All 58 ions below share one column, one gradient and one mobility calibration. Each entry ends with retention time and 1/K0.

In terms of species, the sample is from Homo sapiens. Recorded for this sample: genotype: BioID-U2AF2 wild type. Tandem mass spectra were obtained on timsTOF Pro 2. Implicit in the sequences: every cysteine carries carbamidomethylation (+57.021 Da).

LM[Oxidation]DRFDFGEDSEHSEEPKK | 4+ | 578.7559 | 41.3 min | 0.859
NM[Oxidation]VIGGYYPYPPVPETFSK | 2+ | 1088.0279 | 80.7 min | 1.221
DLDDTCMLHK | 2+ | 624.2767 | 44.3 min | 0.968
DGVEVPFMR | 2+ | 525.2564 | 70.7 min | 0.838
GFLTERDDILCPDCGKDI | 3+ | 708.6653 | 72.7 min | 0.902
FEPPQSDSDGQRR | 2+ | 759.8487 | 28.5 min | 1.025
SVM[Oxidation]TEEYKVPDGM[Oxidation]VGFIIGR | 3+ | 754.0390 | 72.2 min | 0.923
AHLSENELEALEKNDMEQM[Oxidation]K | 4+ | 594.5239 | 55.9 min | 0.870
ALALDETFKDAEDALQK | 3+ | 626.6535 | 80.1 min | 0.932
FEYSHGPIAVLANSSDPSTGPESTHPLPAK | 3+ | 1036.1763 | 66.2 min | 1.092
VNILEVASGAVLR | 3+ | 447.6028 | 87.4 min | 0.824
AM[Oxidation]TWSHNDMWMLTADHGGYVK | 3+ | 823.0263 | 66.9 min | 1.073
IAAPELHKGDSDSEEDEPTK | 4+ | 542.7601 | 34.8 min | 0.890
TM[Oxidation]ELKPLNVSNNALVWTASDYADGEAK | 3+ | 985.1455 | 79.0 min | 1.093
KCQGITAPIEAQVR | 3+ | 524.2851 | 46.9 min | 0.879
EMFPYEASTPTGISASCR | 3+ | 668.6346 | 67.9 min | 1.016
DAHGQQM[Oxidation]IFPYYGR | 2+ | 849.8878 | 57.5 min | 1.095
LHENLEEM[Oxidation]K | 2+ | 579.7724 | 41.5 min | 0.924
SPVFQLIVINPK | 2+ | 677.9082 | 83.9 min | 1.014
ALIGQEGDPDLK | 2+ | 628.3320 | 52.5 min | 0.950
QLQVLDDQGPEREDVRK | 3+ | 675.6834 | 42.4 min | 0.940
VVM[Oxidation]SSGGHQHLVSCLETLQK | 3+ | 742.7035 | 48.4 min | 0.988
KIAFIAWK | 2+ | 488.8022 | 59.5 min | 0.870
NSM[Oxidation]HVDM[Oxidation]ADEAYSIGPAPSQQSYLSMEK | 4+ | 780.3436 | 63.8 min | 1.025
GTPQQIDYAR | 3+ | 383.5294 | 29.5 min | 0.736
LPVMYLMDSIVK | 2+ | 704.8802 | 94.9 min | 1.016
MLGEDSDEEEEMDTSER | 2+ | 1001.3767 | 51.2 min | 1.133
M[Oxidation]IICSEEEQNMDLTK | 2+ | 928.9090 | 56.3 min | 1.122
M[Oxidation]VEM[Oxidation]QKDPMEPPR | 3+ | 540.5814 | 31.6 min | 0.870
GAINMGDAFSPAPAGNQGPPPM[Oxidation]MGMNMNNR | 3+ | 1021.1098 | 75.6 min | 1.036
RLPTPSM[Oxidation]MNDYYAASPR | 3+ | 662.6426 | 56.3 min | 0.933
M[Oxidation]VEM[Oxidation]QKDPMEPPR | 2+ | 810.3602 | 31.4 min | 1.056
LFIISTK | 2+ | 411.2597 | 59.7 min | 0.794
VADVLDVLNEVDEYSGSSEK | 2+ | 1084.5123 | 93.6 min | 1.212
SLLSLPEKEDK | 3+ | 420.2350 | 50.9 min | 0.814
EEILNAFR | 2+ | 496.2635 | 60.8 min | 0.885
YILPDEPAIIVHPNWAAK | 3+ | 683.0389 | 81.7 min | 1.019
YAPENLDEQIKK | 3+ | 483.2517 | 41.5 min | 0.791
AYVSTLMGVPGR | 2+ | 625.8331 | 62.3 min | 0.972
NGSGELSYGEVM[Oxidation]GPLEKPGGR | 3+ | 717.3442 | 55.4 min | 0.955
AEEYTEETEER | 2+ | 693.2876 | 30.6 min | 0.969
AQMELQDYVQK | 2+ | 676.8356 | 56.1 min | 0.997
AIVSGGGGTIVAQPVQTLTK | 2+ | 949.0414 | 67.4 min | 1.166
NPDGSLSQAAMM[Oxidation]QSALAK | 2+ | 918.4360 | 60.2 min | 1.130
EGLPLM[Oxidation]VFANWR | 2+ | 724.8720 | 90.9 min | 0.998
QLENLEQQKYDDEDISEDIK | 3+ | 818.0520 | 60.4 min | 0.953
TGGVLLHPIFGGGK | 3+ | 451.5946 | 61.9 min | 0.851
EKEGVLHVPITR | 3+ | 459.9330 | 43.0 min | 0.815
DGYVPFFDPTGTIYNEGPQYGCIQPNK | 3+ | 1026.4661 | 94.2 min | 1.052
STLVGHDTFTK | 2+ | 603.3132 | 54.4 min | 0.954
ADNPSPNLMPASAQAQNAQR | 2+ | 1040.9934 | 50.3 min | 1.199
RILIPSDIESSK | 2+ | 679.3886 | 53.0 min | 1.027
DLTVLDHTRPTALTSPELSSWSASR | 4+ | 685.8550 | 77.6 min | 0.987
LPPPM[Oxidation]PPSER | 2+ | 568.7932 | 36.5 min | 0.917
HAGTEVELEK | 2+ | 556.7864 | 33.1 min | 0.913
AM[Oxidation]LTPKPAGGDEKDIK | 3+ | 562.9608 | 28.9 min | 0.897
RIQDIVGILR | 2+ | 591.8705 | 68.0 min | 0.930
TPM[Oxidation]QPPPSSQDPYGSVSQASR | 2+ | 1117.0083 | 44.6 min | 1.246